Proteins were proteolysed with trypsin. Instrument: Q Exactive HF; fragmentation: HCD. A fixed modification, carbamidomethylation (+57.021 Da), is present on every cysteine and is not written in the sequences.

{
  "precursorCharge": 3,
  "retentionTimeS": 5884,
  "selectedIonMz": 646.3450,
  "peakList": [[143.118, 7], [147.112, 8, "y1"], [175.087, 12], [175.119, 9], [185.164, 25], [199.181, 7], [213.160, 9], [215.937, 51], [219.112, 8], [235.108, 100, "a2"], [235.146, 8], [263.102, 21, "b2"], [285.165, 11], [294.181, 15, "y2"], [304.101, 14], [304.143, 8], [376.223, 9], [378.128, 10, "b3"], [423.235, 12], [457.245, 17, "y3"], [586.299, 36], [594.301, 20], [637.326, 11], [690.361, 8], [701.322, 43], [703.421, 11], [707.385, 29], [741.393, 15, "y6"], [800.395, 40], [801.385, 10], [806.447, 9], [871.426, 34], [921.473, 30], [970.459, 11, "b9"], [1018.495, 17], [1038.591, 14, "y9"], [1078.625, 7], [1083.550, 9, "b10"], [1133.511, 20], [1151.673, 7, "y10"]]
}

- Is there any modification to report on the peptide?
  Nope.

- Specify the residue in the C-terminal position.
  K, lysine.

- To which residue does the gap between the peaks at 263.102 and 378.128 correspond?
  The residue mass of aspartate (D) is 115.027, which matches the gap of 115.026.

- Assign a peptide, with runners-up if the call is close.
  DFDAVTHLALINAVYFK (confident)
Further peaks fit a co-eluting peptide: QRPPDLVDFAVDYFTR [z=3] - 175.119 = y1, 285.165 = b2, 423.235 = y3, 586.299 = y4, 594.301 = b5, 701.322 = y5, 707.385 = b6, 800.395 = y6, 806.447 = b7, 871.426 = y7, 921.473 = b8, 1018.495 = y8